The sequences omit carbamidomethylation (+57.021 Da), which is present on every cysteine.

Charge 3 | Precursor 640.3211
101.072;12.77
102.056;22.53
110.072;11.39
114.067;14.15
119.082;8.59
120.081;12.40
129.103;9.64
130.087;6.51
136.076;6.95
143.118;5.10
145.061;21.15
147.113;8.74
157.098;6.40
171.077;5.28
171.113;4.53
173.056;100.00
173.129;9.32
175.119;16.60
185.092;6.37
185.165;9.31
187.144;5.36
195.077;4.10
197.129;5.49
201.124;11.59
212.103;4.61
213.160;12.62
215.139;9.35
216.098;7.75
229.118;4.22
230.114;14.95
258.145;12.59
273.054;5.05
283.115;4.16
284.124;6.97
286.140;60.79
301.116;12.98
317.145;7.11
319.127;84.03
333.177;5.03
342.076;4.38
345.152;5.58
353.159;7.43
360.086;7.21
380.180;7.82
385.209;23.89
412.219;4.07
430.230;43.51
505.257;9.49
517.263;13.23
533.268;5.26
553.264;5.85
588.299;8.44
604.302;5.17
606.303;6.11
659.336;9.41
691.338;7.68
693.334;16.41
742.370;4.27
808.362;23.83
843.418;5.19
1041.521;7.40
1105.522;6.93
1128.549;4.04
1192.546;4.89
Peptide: (+43.01)-EIVLTQSPTTM(+15.99)AASPGEK [90%]
PTMs: carbamylation on the N-terminus and oxidation on M11
Error: +3.2 ppm
Explained intensity: 60%
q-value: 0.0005
Measured neutral mass: 1917.941 Da
Stretches of unproven order: L4-Q6, P8-M11, G16-E17
What each peak is:
immonium Q 101.072
immonium E 102.056
y1-H2O 129.103
y1-NH3 130.087
a1 145.061
y1 147.113
internal SP-CO 157.098
b1 173.056
internal SP 185.092
internal IV-CO 185.165
internal LT-CO 187.144
internal LT-H2O 197.129
internal TQ-H2O 212.103
internal IV 213.160
internal LT 215.139
internal QS 216.098
internal TQ 230.114
a2 258.145
internal PGE 284.124
b2 286.140
internal TQS 317.145
y3 333.177
b3 385.209
y4-H2O 412.219
y4 430.230
y5 517.263
y11++ 553.264
y6 588.299
y7 659.336
y8-CH4SO 742.370
y9-CH4SO 843.418
y11-CH4SO 1041.521
y11 1105.522
y12-CH4SO 1128.549
y12 1192.546

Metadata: Taxonomy: Rattus norvegicus. Proteolysis: trypsin.